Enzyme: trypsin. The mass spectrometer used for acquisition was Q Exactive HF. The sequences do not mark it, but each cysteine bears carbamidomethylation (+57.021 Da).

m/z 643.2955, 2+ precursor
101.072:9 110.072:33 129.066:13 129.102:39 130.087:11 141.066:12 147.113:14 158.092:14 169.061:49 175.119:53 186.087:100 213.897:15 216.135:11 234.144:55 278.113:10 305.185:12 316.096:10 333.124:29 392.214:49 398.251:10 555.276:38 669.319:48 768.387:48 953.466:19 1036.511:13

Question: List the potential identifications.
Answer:
1) GQM(+15.99)GQVNYSASK (99%)

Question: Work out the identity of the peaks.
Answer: 147.11 = y1 | 234.14 = y2 | 305.19 = y3 | 392.21 = y4 | 555.28 = y5 | 669.32 = y6 | 768.39 = y7 | 953.47 = y9 | 186.09 = b2 | 333.12 = b3 | 129.10 = y1-H2O | 130.09 = y1-NH3 | 216.14 = y2-H2O | 1036.51 = y10-CH4SO | 169.06 = b2-NH3 | 316.10 = b3-NH3 | 158.09 = a2 | 278.11 = internal-NY | 101.07 = immonium Q